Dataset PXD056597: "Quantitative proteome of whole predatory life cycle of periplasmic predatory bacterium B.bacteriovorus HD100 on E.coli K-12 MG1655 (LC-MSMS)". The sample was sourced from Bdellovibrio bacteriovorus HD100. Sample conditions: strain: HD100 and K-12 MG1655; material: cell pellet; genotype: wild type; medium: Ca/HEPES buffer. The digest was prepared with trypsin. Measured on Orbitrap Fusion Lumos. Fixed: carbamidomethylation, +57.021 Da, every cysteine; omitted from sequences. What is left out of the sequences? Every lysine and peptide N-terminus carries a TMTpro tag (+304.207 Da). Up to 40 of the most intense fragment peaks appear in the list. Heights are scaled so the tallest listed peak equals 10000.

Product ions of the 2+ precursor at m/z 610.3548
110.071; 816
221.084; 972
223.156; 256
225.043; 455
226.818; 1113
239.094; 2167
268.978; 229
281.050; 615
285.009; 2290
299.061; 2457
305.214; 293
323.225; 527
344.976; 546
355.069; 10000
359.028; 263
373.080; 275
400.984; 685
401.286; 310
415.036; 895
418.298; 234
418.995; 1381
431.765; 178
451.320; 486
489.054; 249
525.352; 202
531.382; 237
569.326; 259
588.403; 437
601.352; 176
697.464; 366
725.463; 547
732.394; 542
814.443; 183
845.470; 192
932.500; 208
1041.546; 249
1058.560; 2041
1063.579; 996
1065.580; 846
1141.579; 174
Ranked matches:
* TYYLSLR: 90%
PTMs: only the fixed ones
Mass error: +1.4 ppm
Share of listed intensity explained: 5%
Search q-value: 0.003
From protein: Putative outer membrane protein (Bd0494, Q6MQH3)
Species: Bdellovibrio bacteriovorus
Neutral mass: 1218.695 Da
Assigned peaks: {"whole tag": 305.214, "b2": 569.326, "precursor-H2O(2+)": 601.352, "b3": 732.394, "y6": 814.443, "b4": 845.470, "b5": 932.500}